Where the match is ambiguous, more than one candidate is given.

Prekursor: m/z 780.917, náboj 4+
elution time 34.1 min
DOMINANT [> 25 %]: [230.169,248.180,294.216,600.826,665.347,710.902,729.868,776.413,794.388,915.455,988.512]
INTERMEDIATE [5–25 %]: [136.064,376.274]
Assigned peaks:
- y1 +K[TMT6plex], 376.274
- y8^2, 710.902
- b1^2 +[TMT6plex]-K[TMT6plex], 294.216
- b6^2, 600.826
- b7^2 +E, 665.347
- b8^2 +E, 729.868
- b9^2 +E, 794.388
- b11^2 +LE, 915.455
- precursor-H2O^4, 776.413
- intact tag, 230.169
Top hit: [TMT6plex]-K[TMT6plex]PEEEEEEELEETAQEK[TMT6plex]K[TMT6plex]
Reliability: high
Modifications: a TMT 6/10/11-plex tag on the N-terminus, a TMT 6/10/11-plex tag on K1, a TMT 6/10/11-plex tag on K17 and a TMT 6/10/11-plex tag on K18
Formula: C123[13C]16H226N26[15N]4O49
Bonds covered: 8 of 17
From protein: U3 small nucleolar RNA-interacting protein 2 (RRP9, O43818)
Position in protein: 62-79
Stretches of unproven order: P2-E6, E12-K17

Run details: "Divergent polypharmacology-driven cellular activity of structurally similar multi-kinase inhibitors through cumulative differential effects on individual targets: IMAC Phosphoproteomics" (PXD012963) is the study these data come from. The biological material was derived from Homo sapiens. Experimental condition: strain: NCI-H1155; material: cells; health: lung cancer cell line; dose: 1 µM; time: 3 h; extract: IMAC phosphopeptide enrichment; tmt channels: DMSO vehicle, foretinib, cabozantinib (duplicates each). The sample was digested using trypsin. For these measurements the instrument was Q Exactive.